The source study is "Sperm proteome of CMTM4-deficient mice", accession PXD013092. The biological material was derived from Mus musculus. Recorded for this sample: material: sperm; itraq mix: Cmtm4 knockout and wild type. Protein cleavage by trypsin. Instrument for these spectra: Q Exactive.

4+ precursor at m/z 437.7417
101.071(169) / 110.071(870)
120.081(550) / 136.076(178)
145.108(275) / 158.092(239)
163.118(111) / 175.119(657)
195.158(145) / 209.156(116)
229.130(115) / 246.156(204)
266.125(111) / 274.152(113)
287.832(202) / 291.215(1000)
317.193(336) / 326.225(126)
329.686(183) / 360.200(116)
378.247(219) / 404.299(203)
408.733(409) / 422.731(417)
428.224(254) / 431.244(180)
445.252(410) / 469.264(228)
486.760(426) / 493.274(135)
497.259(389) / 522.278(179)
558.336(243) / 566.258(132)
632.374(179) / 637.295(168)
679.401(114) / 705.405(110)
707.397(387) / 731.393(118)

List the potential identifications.
[+144.1021]-TNHPLHQAFLQAAR - confident

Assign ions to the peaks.
immonium Q (101.07); immonium H (110.07); immonium F (120.08); tag ion (145.11); y1-NH3 (158.09); y1 (175.12); y2-NH3 (229.13); b1 (246.16); int. HQ (266.13); y3 (317.19); b2 (360.20); b6²⁺ (422.73); y4-NH3 (428.22); y4 (445.25); a3 (469.26); b7²⁺ (486.76); b3 (497.26); b8²⁺ (522.28); y5 (558.34); a5 (679.40); y6 (705.41); b5 (707.40)